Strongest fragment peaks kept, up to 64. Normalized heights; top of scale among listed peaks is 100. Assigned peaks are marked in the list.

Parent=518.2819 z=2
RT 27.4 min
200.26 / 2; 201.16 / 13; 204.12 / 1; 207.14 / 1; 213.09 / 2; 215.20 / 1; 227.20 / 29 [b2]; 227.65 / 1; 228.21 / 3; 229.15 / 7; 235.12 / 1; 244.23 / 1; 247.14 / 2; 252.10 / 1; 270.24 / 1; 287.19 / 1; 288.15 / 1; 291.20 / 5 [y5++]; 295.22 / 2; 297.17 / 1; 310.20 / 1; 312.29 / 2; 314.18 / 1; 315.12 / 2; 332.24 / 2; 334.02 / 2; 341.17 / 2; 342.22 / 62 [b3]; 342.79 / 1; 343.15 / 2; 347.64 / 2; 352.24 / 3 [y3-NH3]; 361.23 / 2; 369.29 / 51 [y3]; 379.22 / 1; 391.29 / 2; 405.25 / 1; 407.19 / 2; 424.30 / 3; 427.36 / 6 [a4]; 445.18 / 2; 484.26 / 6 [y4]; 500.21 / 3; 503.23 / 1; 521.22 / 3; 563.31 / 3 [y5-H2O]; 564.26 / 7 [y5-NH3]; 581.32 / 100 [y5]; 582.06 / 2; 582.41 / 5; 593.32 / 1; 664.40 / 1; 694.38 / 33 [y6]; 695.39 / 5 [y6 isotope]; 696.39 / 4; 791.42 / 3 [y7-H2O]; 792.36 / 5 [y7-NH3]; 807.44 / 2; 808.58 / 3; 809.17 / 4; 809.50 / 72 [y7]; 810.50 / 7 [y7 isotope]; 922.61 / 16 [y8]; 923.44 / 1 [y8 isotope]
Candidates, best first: {"ILDIPDGHR": "99%"}
Formula: C45H74N14O14 | Bonds covered: 6 of 8 | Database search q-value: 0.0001 | Protein match: Protein FAM117A (FAM117A, Q9C073) | Position in protein: 237-245

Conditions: The sample originates from Homo sapiens. Proteolytic enzyme: trypsin. Note that fragmentation was by HCD. Expect fragment mass errors of up to 0.5 m/z.